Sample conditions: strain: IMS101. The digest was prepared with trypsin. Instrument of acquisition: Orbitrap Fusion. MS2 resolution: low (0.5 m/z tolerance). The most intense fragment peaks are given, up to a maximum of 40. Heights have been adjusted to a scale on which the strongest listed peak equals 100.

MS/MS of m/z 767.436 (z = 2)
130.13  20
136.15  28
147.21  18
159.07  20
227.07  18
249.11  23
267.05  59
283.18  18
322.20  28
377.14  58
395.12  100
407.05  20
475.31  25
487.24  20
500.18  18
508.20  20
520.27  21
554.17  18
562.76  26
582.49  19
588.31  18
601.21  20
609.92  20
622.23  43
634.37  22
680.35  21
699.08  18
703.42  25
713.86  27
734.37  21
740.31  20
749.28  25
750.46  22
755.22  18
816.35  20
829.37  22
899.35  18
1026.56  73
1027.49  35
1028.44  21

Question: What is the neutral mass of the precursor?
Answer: 1532.857 Da, which is the difference m/z − 1.00728 multiplied by 2.

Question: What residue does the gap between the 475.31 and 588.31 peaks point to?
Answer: Delta = 113.00; match: leucine or isoleucine (L/I) (residue mass 113.08).

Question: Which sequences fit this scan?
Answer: EHQIPLIDLGASIK, probability 99%

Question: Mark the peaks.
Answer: 130.13 = y(1)-NH3 | 147.21 = y(1) | 249.11 = b(2)-H2O | 267.05 = b(2) | 377.14 = b(3)-H2O | 395.12 = b(3) | 475.31 = y(5) | 508.20 = b(4) | 588.31 = y(6) | 634.37 = y(12)++ | 703.42 = y(7) | 816.35 = y(8) | 1026.56 = y(10) | 1027.49 = y(10) isotope

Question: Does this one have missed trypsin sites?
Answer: None.

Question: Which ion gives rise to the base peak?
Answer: The peak at m/z 395.12 belongs to b(3), i.e. the first 3 residues (EHQ), charge 1+.

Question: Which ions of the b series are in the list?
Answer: b2, b3 and b4.

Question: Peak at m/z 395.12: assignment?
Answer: m/z 395.12 is b(3): the first 3 residues (EHQ), charge 1+.